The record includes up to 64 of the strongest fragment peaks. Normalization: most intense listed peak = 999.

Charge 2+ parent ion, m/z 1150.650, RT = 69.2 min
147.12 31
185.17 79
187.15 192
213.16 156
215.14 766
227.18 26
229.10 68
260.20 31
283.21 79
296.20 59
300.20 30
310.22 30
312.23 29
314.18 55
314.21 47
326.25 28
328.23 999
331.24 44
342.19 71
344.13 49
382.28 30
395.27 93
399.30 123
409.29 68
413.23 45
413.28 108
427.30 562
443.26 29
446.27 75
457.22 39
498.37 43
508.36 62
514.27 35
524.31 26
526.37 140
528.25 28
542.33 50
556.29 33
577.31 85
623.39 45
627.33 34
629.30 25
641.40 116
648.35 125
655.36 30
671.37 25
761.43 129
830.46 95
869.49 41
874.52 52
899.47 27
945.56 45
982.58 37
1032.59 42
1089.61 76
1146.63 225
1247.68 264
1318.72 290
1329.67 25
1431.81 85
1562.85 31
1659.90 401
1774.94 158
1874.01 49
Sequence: TLIVVDPMLATGGSAILAMDALK (0.99)
Measured neutral mass: 2299.285 Da
Fragment annotation: 147.12 = y(1)+; 185.17 = internal IV-CO; 187.15 = a(2)+; 213.16 = internal IV; 215.14 = b(2)+; 227.18 = internal LI; 229.10 = internal PM; 260.20 = y(2)+; 310.22 = b(3)-H2O+; 312.23 = internal IVV; 314.18 = internal VVD; 314.21 = y(3)-NH3+; 326.25 = internal LIV; 328.23 = b(3)+; 331.24 = y(3)+; 342.19 = internal PML; 344.13 = internal DPM; 399.30 = a(4)+; 409.29 = b(4)-H2O+; 413.23 = internal PMLA; 427.30 = b(4)+; 446.27 = y(4)+; 457.22 = internal DPML; 498.37 = a(5)+; 508.36 = b(5)-H2O+; 514.27 = internal PMLAT; 526.37 = b(5)+; 577.31 = y(5)+; 623.39 = b(6)-H2O+; 641.40 = b(6)+; 648.35 = y(6)+; 761.43 = y(7)+; 830.46 = y(17)++; 869.49 = b(8)+; 874.52 = y(8)+; 945.56 = y(9)+; 982.58 = b(9)+; 1032.59 = y(10)+; 1089.61 = y(11)+; 1146.63 = y(12)+; 1247.68 = y(13)+; 1318.72 = y(14)+; 1431.81 = y(15)+; 1562.85 = y(16)+; 1659.90 = y(17)+; 1774.94 = y(18)+; 1874.01 = y(19)+

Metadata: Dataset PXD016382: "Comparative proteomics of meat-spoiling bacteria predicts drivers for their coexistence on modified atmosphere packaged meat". The sample: material: bacterial cells; medium: meat simulation medium; time: exponential growth phase. The sample was digested using trypsin. Measured on Q Exactive HF-X (HCD).